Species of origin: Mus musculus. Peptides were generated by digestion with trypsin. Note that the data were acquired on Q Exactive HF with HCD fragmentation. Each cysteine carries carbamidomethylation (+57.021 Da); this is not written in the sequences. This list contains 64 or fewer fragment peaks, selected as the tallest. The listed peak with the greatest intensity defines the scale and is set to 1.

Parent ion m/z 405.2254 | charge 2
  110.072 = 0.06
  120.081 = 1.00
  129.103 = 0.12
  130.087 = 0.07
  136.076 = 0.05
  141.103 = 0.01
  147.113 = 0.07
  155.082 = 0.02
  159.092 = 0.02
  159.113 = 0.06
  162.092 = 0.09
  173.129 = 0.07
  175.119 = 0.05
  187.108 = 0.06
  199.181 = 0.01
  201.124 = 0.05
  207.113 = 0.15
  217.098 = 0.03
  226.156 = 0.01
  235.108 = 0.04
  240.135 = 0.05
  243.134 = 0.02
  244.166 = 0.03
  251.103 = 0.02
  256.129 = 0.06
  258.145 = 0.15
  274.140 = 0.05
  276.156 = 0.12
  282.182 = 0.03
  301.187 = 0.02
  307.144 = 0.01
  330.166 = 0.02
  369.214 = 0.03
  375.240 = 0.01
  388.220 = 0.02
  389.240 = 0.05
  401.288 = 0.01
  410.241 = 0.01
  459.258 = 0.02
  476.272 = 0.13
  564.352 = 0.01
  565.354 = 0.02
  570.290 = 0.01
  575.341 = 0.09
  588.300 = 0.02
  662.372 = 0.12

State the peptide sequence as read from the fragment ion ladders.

Precursor m/z 405.2254 at 2+ works out to 808.436 Da neutral mass.

y-ion ladder, read starting at the C-terminus, from H2O plus a proton (19.018):
y1 147.113: +128.095 = K
y2 276.156: +129.043 = E
y3 389.240: +113.084 = L/I
y4 476.272: +87.032 = S
y5 575.341: +99.069 = V
y6 662.372: +87.031 = S
From the last y ion to the intact peptide (MH+): 147.07 = F

The assignment is FSVSIEK, and calculation gives its mass as 808.433 Da. Telling L from I takes more than these masses.

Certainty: 99%
Ions assigned:
ion	m/z
imm F	120.081
a2	207.113
y2-18	258.145
y4	476.272
y1-18	129.103
y6	662.372
y2	276.156
y5	575.341
y1	147.113
int SI-28	173.129
y1-17	130.087
int SVS-18	256.129
int SV-28	159.113
int SV	187.108
y3	389.240
int SI	201.124
int SVS	274.140
b2	235.108
b2-18	217.098
int SIE	330.166
int IE	243.134
Further peaks fit a co-eluting peptide: FKVPGVEASGPK, charge 3, m/z 405.90; its peaks: y2 244.166, y3 301.187, b3 375.240, y4 388.220, y5 459.258, y6 588.300